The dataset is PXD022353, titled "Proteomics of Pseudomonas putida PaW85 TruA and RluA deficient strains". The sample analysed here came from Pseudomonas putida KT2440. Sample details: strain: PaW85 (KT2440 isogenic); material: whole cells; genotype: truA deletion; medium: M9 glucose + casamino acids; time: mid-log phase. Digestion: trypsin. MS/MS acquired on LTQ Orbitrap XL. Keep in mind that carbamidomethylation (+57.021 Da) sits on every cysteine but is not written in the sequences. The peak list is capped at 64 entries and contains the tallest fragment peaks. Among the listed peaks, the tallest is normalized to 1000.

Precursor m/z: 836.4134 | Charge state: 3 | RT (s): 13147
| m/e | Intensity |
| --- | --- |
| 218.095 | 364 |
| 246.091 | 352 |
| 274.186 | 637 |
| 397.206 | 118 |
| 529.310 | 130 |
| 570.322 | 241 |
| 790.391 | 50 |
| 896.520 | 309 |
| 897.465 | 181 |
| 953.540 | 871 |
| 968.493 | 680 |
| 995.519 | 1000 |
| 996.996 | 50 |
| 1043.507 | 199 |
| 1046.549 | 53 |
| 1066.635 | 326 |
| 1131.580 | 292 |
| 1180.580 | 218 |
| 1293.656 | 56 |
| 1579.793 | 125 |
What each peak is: 274.186: y2, 397.206: y7²⁺, 1043.507: y9, 1180.580: y10, 1293.656: y11, 1579.793: y14, 790.391: y14²⁺, 897.465: y16²⁺, 995.519: y18²⁺, 1131.580: y21²⁺, 246.091: b2, 218.095: a2
Ranking: {"NMGNTPVTISQALHSYFAVSDVR": "probable"}
Molecular formula: C109H171N31O35S | Theoretical neutral mass: 2506.2275 Da | Error: -3.6 ppm | Explained intensity: 57% | Protein: Putative glucose-6-phosphate 1-epimerase (PP_5332, Q88C51) | Location: 154-176 | Species: Pseudomonas putida | Order taken from the database: N1-M2, G3-T5, P6-V7, T8-I9, S10-A12, S15-Y16, F17-D21, V22-R23